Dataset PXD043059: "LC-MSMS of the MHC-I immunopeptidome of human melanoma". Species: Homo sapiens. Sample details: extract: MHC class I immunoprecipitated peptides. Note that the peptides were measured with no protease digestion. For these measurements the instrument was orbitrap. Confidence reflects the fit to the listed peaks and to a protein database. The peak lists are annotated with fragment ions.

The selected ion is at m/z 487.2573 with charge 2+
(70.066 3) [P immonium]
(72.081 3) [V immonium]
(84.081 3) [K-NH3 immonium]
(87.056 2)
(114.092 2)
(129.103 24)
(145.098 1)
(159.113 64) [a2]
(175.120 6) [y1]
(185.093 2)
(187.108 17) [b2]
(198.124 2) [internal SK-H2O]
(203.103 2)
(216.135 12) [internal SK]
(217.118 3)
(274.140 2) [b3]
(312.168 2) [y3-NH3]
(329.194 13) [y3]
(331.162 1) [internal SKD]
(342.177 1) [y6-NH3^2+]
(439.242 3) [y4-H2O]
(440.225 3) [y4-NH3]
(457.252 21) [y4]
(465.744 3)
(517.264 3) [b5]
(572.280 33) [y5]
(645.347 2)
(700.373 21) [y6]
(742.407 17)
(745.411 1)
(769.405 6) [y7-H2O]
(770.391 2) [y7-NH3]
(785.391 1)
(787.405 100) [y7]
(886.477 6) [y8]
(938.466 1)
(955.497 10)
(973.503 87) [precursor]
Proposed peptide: SVSKDQPGR
ID confidence: 0.99
Modifications: none; Theoretical neutral mass: 972.4989 Da; Matched intensity: 85%; Bond coverage: 7 of 8; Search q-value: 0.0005; Measured neutral mass: 972.500 Da; Residues the ladder does not order: P7-G8